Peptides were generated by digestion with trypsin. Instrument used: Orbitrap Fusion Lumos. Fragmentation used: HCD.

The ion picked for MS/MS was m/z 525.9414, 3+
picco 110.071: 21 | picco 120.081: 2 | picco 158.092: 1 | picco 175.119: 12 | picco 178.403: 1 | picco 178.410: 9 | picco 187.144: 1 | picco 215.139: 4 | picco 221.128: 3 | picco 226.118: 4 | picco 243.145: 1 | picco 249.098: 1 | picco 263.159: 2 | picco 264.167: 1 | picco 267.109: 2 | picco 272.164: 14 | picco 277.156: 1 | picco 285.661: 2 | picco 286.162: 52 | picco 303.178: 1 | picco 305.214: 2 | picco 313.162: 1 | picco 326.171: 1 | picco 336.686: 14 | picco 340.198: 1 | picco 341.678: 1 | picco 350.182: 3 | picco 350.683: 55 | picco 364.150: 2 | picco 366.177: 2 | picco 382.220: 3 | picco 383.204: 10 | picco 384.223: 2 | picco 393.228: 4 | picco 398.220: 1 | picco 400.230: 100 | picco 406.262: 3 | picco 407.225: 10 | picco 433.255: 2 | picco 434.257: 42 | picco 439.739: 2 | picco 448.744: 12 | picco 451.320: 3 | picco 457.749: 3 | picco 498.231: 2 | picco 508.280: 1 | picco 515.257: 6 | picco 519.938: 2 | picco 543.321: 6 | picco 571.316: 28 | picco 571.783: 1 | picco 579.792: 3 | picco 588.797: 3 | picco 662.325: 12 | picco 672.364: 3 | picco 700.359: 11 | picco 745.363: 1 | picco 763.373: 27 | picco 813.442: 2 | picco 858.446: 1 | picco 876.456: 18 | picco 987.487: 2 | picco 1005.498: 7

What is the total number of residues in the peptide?
The peptide has 10 residues.

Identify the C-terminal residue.
Residue: arginine (R).

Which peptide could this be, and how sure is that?
[TMTpro]-EHELTFDPQR
ID confidence: high, 99%

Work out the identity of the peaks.
mz,ion
110.071,immonium H
120.081,immonium F
158.092,y1-NH3
175.119,y1
187.144,LT-CO internal
215.139,LT internal
226.118,PQ internal
249.098,HE-H2O internal
267.109,HE internal
277.156,b2-H2O++
286.162,b2++
303.178,y2
305.214,tag ion
341.678,b3-H2O++
350.683,b3++
364.150,TFD internal
382.220,y3-H2O
383.204,y3-NH3
398.220,b4-H2O++
400.230,y3
406.262,a1
407.225,b4++
434.257,b1
448.744,b5-H2O++
457.749,b5++
498.231,y4-NH3
515.257,y4
519.938,parent-H2O+++
543.321,a2
571.316,b2
571.783,y9++
579.792,b7-H2O++
588.797,b7++
662.325,y5
672.364,a3
700.359,b3
745.363,y6-H2O
763.373,y6
813.442,b4
858.446,y7-H2O
876.456,y7
987.487,y8-H2O
1005.498,y8

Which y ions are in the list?
y1, y2, y3, y4, y5, y6, y7, y8 and y9.